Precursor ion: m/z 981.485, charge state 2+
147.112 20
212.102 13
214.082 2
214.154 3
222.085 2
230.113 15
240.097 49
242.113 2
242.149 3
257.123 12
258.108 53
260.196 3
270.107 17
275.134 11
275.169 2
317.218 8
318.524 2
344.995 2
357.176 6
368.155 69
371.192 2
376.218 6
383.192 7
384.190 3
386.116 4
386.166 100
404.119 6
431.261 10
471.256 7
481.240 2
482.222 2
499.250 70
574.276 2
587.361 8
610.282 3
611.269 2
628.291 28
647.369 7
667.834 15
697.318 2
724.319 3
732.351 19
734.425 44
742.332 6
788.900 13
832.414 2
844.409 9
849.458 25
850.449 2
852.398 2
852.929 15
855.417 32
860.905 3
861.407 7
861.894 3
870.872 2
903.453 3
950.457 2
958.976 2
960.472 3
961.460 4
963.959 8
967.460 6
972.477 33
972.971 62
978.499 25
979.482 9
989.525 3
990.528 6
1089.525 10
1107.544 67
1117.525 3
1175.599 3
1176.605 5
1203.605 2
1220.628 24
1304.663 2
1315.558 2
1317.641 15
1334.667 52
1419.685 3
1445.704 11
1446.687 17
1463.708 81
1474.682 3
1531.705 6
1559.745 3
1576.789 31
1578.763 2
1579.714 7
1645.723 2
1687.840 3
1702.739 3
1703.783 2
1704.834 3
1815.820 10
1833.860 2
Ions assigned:
ion	m/z
y1 +K	147.112
y2 +L	260.196
y3 +G	317.218
y4 +N	431.261
y5 +R	587.361
y6 +F	734.425
y7 +D	849.458
y8 +E	978.499
y9 +E	1107.544
y10 +I	1220.628
y11 +N	1334.667
y11^2+	667.834
y12 +E	1463.708
y12^2+	732.351
y13 +I	1576.789
y13^2+	788.900
y14^2+ +Q	852.929
y15^2+ +T	903.453
b3 +[+27.9949]-AGT	258.108
b4 +Q	386.166
b5 +I	499.250
b6 +E	628.291
b7 +N	742.332
b8 +I	855.417
b13	1531.705
y9-18	1089.525
y10-17	1203.605
y11-17	1317.641
y12-18	1445.704
y12-17	1446.687
y14-17^2+	844.409
b3-18	240.097
b4-18	368.155
b5-18	481.240
b5-17	482.222
b6-18	610.282
b6-17	611.269
b7-18	724.319
a3	230.113
a5	471.256
precursor-18^2+	972.477
precursor-17^2+	972.971
internal-QI-28	214.154
internal-QI	242.149
internal-IEN	357.176
internal-QIE	371.192
Top hit: [+27.9949]-AGTQIENIEEDFRNGLK
Chance of being right: 90%
Calculated mass: 1960.9490 Da; Matched intensity: 83%; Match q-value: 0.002; Neutral mass: 1960.955 Da

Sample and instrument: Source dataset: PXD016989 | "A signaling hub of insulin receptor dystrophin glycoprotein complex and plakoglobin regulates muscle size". The sample analysed here came from Mus musculus. Sample conditions: extract: anion exchange (Resource Q) protein complex fraction, SDS-PAGE lane in-gel digest. The digest was prepared with trypsin. Note that the data were acquired on Q Exactive with HCD fragmentation.